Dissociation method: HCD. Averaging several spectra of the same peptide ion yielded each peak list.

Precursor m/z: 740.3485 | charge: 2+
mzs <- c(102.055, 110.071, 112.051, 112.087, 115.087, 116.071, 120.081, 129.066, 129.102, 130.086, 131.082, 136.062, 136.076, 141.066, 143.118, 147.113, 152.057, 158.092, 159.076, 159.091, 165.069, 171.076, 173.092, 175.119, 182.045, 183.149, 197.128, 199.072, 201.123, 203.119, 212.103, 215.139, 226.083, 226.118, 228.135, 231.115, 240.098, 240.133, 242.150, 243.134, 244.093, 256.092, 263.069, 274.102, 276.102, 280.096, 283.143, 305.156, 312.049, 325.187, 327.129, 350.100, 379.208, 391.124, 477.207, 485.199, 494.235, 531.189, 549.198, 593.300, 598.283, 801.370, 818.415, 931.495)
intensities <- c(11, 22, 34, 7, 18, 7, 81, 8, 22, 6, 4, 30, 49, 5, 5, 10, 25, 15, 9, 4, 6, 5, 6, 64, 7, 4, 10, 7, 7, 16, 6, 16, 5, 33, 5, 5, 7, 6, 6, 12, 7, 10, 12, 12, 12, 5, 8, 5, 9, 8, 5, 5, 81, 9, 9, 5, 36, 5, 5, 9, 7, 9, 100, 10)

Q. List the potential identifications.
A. ASDM[Oxidation]QLPQVN[Deamidated]GFR (confidence 99%)

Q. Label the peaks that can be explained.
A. 112.087 is imm R-NH3, 120.081 is imm F, 131.082 is a2, 141.066 is b2-H2O, 158.092 is y1-NH3, 159.076 is b2, 175.119 is y1, 226.118 is internal-PQ, 228.135 is internal-QV, 242.150 is internal-QL, 256.092 is b3-H2O, 263.069 is internal-DM[Oxidation], 274.102 is b3, 276.102 is internal-M[Oxidation]Q, 325.187 is internal-PQV, 350.100 is internal-SDM[Oxidation], 379.208 is y3, 391.124 is internal-DM[Oxidation]Q, 477.207 is y4-NH3, 485.199 is b5-CH4SO, 494.235 is y4, 531.189 is b5-H2O, 549.198 is b5, 593.300 is y5, 598.283 is b6-CH4SO, 818.415 is y7, 931.495 is y8

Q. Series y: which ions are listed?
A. y1, y3, y4, y5, y7 and y8.